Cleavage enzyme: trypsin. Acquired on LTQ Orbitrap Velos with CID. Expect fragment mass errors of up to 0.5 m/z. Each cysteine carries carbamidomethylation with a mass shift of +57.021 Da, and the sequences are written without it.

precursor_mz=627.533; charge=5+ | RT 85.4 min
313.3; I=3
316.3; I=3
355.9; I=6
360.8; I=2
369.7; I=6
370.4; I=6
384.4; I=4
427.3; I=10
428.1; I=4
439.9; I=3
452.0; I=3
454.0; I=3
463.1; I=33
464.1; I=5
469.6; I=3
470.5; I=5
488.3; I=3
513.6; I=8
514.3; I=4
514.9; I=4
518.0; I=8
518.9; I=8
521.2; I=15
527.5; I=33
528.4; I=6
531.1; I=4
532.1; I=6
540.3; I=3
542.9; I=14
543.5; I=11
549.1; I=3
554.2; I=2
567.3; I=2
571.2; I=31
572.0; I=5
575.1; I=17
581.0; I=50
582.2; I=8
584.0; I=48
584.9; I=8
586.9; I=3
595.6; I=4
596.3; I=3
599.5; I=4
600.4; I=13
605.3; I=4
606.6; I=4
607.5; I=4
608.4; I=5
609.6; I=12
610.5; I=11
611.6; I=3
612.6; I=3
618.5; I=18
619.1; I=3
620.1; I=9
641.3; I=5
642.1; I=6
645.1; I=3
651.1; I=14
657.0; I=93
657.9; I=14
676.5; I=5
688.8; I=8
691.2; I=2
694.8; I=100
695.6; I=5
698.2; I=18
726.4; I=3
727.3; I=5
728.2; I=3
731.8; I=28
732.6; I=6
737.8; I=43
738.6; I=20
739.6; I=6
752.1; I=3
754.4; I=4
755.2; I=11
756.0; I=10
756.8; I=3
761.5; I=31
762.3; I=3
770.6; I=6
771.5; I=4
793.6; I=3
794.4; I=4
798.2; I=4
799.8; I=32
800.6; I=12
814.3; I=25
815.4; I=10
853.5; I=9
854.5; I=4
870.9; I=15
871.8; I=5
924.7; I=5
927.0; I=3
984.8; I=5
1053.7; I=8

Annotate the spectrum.
y12^2 at 620.1 | y16^2 at 814.3 | y17^2 at 870.9 | y17^3 at 581.0 | y18^3 at 618.5 | y19^3 at 657.0 | y20^3 at 694.8 | y21^3 at 737.8 | y23^3 at 799.8 | b4 at 384.4 | b9 at 853.5 | b9^2 at 427.3 | b12^2 at 584.0 | b14^2 at 698.2 | b6-17 at 521.2 | b10^2 or y9^2 at 463.1 | y5 or b11^2 at 527.5 | y22^3 or y15-18^2 at 761.5 | b9 M+1 at 854.5

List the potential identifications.
GGLRPGSLDAEIDLLSSTLAELNGGR(+14.02)GHASR (highly likely); alternatively GGLRPGSLDAEIDLLSSTLAELNGGRGHASR(+14.02) (less likely)
The fragments leave the site open.

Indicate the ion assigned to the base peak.
Peak m/z 694.8 -> y20^3: the last 20 residues (IDLLSSTLAELNGGRGHASR), charge 3+.

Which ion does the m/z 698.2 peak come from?
Identity of m/z 698.2: b14^2 - the first 14 residues (GGLRPGSLDAEIDL), charge 2+.

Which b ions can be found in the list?
b4, b9, b12 and b14.

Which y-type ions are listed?
y12, y16, y17, y18, y19, y20, y21 and y23.